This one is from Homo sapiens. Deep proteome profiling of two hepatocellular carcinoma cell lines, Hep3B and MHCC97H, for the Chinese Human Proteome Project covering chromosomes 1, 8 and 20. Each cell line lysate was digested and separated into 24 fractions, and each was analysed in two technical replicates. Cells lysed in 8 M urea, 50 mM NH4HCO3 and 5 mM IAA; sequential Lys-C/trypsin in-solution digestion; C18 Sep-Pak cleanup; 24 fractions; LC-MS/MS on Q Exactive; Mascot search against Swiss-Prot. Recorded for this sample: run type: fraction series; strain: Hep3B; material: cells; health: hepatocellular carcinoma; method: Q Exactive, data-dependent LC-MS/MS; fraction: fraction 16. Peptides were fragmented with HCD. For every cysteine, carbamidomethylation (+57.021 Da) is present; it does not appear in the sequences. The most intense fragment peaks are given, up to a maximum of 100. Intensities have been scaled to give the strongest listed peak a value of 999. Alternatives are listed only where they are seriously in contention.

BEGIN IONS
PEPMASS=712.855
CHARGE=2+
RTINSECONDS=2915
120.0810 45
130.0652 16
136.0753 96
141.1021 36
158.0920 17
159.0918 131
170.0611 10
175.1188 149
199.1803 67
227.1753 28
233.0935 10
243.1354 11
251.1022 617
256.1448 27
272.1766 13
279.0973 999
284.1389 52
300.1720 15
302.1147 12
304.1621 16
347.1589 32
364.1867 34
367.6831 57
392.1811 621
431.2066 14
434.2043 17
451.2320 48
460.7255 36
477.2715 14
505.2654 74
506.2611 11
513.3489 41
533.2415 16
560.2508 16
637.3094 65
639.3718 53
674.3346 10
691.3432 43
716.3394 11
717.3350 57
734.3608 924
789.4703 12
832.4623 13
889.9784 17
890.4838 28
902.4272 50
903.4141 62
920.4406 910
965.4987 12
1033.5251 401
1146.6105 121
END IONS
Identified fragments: 175.1188 -> y1 +R | 304.1621 -> y2 +E | 451.2320 -> y3 +F | 637.3094 -> y4 +W | 734.3608 -> y5 +P | 367.6831 -> y5(2+) | 920.4406 -> y6 +W | 460.7255 -> y6(2+) | 1033.5251 -> y7 +I | 1146.6105 -> y8 +L | 279.0973 -> b2 +DY | 392.1811 -> b3 +L | 505.2654 -> b4 +I | 691.3432 -> b5 +W | 158.0920 -> y1-17 | 434.2043 -> y3-17 | 717.3350 -> y5-17 | 902.4272 -> y6-18 | 903.4141 -> y6-17 | 251.1022 -> a2 | 364.1867 -> a3 | 477.2715 -> a4 | 199.1803 -> LI-28 internal | 227.1753 -> LI internal | 256.1448 -> WP-28 internal | 272.1766 -> IW-28 internal | 284.1389 -> WP internal | 300.1720 -> IW internal | 431.2066 -> PWF internal | 560.2508 -> PWFE internal | 120.0810 -> Imm-F | 136.0753 -> Imm-Y | 159.0918 -> Imm-W
Candidates, best first:
1. DYLIWPWFER [likely]
2. DYLLWPWFER [unlikely]
These differ only by I and L, which have the same mass.
Measured neutral mass: 1423.695 Da